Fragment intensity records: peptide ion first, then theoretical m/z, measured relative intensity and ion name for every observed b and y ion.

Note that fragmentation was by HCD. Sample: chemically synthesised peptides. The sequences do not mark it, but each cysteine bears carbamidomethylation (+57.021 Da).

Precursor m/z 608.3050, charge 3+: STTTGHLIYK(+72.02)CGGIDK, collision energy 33
<peaks>
(489.267,100%) <y5+>
(189.087,85%) <b2+>
(262.140,77%) <y2+>
(147.113,49%) <y1+>
(698.347,47%) <b7+>
(811.431,40%) <b8+>
(716.866,31%) <y12++>
(432.245,30%) <y4+>
(585.263,24%) <b6+>
(974.494,23%) <b9+>
(375.224,11%) <y3+>
(1432.725,6%) <y12+>
(1174.610,3%) <b10+>
(817.914,3%) <y14++>
(293.135,2%) <b6++>
(619.826,2%) <y10++>
(349.677,2%) <b7++>
(849.413,1%) <y7+>
(245.137,1%) <y5++>
</peaks>

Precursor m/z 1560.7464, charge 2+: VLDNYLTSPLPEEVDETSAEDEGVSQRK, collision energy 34
<peaks>
(803.437,100%) <y7+>
(605.293,44%) <b5+>
(674.394,35%) <y6+>
(1205.576,28%) <y11+>
(1435.666,27%) <y13+>
</peaks>

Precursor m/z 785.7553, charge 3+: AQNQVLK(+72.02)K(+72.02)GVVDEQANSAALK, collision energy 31
<peaks>
(1145.580,100%) <y11+>
(541.273,99%) <b5+>
(1046.511,87%) <y10+>
(147.113,83%) <y1+>
(200.103,78%) <b2+>
(674.383,72%) <y7+>
(802.442,57%) <y8+>
(603.346,56%) <y6+>
(556.309,52%) <b9++>
(442.204,41%) <b4+>
(314.146,41%) <b3+>
(654.357,40%) <b6+>
(331.234,34%) <y3+>
(402.271,33%) <y4+>
(1111.611,32%) <b9+>
(854.473,31%) <b7+>
(260.197,27%) <y2+>
(931.484,25%) <y9+>
(489.303,25%) <y5+>
(573.293,19%) <y11++>
(527.798,17%) <b8++>
(1301.670,15%) <y13+>
(466.246,13%) <y9++>
(777.412,13%) <b13++>
(1054.589,11%) <b8+>
(302.177,9%) <y6++>
(1244.648,8%) <y12+>
(1048.535,8%) <b19++>
(851.455,7%) <y15++>
(751.396,7%) <y14++>
(1210.679,6%) <b10+>
(876.960,5%) <b15++>
(1501.786,5%) <y14+>
(605.843,3%) <b10++>
(622.828,1%) <y12++>
</peaks>

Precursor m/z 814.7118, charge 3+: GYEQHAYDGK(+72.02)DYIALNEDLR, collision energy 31
<peaks>
(830.437,100%) <y7+>
(288.203,41%) <y2+>
(759.400,39%) <y6+>
(646.315,34%) <y5+>
(943.521,31%) <y8+>
(1336.544,17%) <b11+>
(668.776,17%) <b11++>
(1221.611,14%) <y10+>
(175.119,11%) <y1+>
(964.380,11%) <b8+>
(686.289,10%) <b6+>
(849.353,9%) <b7+>
(403.230,7%) <y3+>
(1106.584,7%) <y9+>
(221.092,7%) <b2+>
(1499.607,7%) <b12+>
(532.273,6%) <y4+>
(615.252,6%) <b5+>
(1021.401,5%) <b9+>
(611.262,4%) <b10++>
(750.307,4%) <b12++>
(350.135,3%) <b3+>
(380.203,2%) <y6++>
(478.193,2%) <b4+>
(806.849,1%) <b13++>
(472.264,1%) <y8++>
(1683.729,1%) <b14+>
(842.368,1%) <b14++>
(1612.691,1%) <b13+>
(415.722,1%) <y7++>
(308.130,1%) <b5++>
(1421.727,1%) <y11+>
(323.661,1%) <y5++>
(1134.508,1%) <b19++>
(1077.966,1%) <b18++>
(914.442,1%) <y15++>
(1593.776,1%) <y13+>
(202.119,1%) <y3++>
(1478.749,1%) <y12+>
(1047.000,1%) <y17++>
(878.923,1%) <y14++>
(955.931,1%) <b16++>
</peaks>

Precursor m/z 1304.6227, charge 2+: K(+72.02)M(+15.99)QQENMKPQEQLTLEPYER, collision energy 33
<peaks>
(1502.749,100%) <y12+>
(564.278,58%) <y4+>
(175.119,20%) <y1+>
(693.320,20%) <y5+>
(907.452,13%) <y7+>
(348.159,12%) <b2+>
(1148.595,12%) <y9+>
(1875.927,12%) <y15+>
(1020.536,9%) <y8+>
(806.404,8%) <y6+>
(1277.637,8%) <y10+>
(476.217,8%) <b3+>
(1630.844,7%) <y13+>
</peaks>

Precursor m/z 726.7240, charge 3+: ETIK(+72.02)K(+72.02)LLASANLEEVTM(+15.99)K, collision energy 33
<peaks>
(857.498,100%) <b6+>
(752.349,96%) <y6+>
(744.414,82%) <b5+>
(395.196,81%) <y3+>
(623.307,65%) <y5+>
(147.113,60%) <y1+>
(979.477,54%) <y8+>
(865.434,47%) <y7+>
(1137.546,46%) <y10+>
(494.264,43%) <y4+>
(294.148,37%) <y2+>
(1208.583,32%) <y11+>
(544.298,23%) <b4+>
(485.795,20%) <b7++>
(521.313,20%) <b8++>
(1050.514,19%) <y9+>
(429.253,17%) <b6++>
(372.711,16%) <b5++>
(970.582,15%) <b7+>
(312.157,14%) <y5++>
(231.098,11%) <b2+>
</peaks>

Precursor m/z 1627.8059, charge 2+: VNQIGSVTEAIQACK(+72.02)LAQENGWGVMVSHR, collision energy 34
<peaks>
(399.210,100%) <y3+>
(785.409,89%) <y7+>
(175.119,77%) <y1+>
(1142.552,72%) <y10+>
(629.319,65%) <y5+>
(1028.509,62%) <y9+>
(1057.033,62%) <b19++>
(312.178,41%) <y2+>
(342.177,34%) <b3+>
(1943.922,21%) <y16+>
(2014.959,21%) <y17+>
</peaks>

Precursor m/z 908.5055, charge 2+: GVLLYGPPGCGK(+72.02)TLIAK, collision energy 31
<peaks>
(270.181,100%) <b3+>
(635.845,61%) <y12++>
(1270.682,46%) <y12+>
(218.150,26%) <y2+>
(157.097,24%) <b2+>
(383.265,19%) <b4+>
(147.113,15%) <y1+>
(331.234,9%) <y3+>
(444.318,9%) <y4+>
(545.366,7%) <y5+>
(802.503,6%) <y7+>
(603.350,4%) <b6+>
(546.329,2%) <b5+>
(1019.555,2%) <y9+>
(558.808,1%) <y10++>
(745.482,1%) <y6+>
(743.392,1%) <b14++>
(879.995,1%) <y16++>
(1071.529,1%) <b11+>
(1116.608,1%) <y10+>
(1669.898,1%) <b16+>
(1213.661,1%) <y11+>
(686.850,1%) <b13++>
(1014.508,1%) <b10+>
</peaks>

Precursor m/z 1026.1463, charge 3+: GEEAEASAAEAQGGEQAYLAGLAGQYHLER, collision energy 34
<peaks>
(1143.591,100%) <y10+>
(175.119,97%) <y1+>
(1214.628,87%) <y11+>
(902.448,82%) <y7+>
(187.071,72%) <b2+>
(973.485,71%) <y8+>
(1327.712,60%) <y12+>
(1490.775,53%) <y13+>
(316.114,41%) <b3+>
(554.305,36%) <y4+>
(387.151,29%) <b4+>
(417.246,24%) <y3+>
(1445.684,23%) <y28++>
(1245.604,21%) <y24++>
(1066.530,20%) <y20++>
(717.368,19%) <y5+>
(304.162,17%) <y2+>
</peaks>

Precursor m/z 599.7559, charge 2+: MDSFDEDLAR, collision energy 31
<peaks>
(952.437,100%) <y8+>
(718.337,99%) <y6+>
(247.075,77%) <b2+>
(1067.464,62%) <y9+>
(603.310,45%) <y5+>
(865.405,40%) <y7+>
(359.240,35%) <y3+>
(334.107,30%) <b3+>
(474.267,25%) <y4+>
(175.119,24%) <y1+>
(246.156,13%) <y2+>
(433.206,4%) <y7++>
(476.722,1%) <y8++>
(596.202,1%) <b5+>
(481.175,1%) <b4+>
(840.272,1%) <b7+>
(359.672,1%) <y6++>
</peaks>

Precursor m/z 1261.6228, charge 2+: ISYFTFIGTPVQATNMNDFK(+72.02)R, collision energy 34
<peaks>
(1492.721,100%) <y12+>
(1650.790,64%) <y14+>
(522.303,32%) <y3+>
(1168.542,19%) <y9+>
(1763.875,18%) <y15+>
(1296.600,16%) <y10+>
(1593.769,14%) <y13+>
(1097.504,14%) <y8+>
(175.119,14%) <y1+>
(996.457,11%) <y7+>
(882.414,8%) <y6+>
(1910.943,6%) <y16+>
(637.330,6%) <y4+>
(364.187,5%) <b3+>
(759.371,5%) <b6+>
(751.373,5%) <y5+>
(201.123,4%) <b2+>
(612.303,4%) <b5+>
(1395.669,3%) <y11+>
(375.235,3%) <y2+>
(746.864,2%) <y12++>
(511.255,2%) <b4+>
</peaks>

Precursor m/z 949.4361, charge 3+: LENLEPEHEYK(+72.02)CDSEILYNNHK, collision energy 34
<peaks>
(357.177,100%) <b3+>
(243.134,68%) <b2+>
(788.405,60%) <y6+>
(675.321,60%) <y5+>
(512.258,39%) <y4+>
(901.489,34%) <y7+>
(284.172,27%) <y2+>
(1117.564,22%) <y9+>
(398.215,21%) <y3+>
(470.261,12%) <b4+>
(1254.564,10%) <b10+>
(1232.591,9%) <y10+>
(147.113,9%) <y1+>
(1454.680,8%) <b11+>
(599.304,7%) <b5+>
(1030.532,6%) <y8+>
</peaks>

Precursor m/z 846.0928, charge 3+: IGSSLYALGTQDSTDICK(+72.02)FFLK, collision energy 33
<peaks>
(147.113,100%) <y1+>
(554.334,75%) <y4+>
(407.265,74%) <y3+>
(754.450,66%) <y5+>
(260.197,61%) <y2+>
(171.113,42%) <b2+>
(692.361,35%) <b7+>
(345.177,27%) <b4+>
(805.445,18%) <b8+>
(258.145,14%) <b3+>
(621.324,11%) <b6+>
(458.261,8%) <b5+>
(1091.573,7%) <b11+>
</peaks>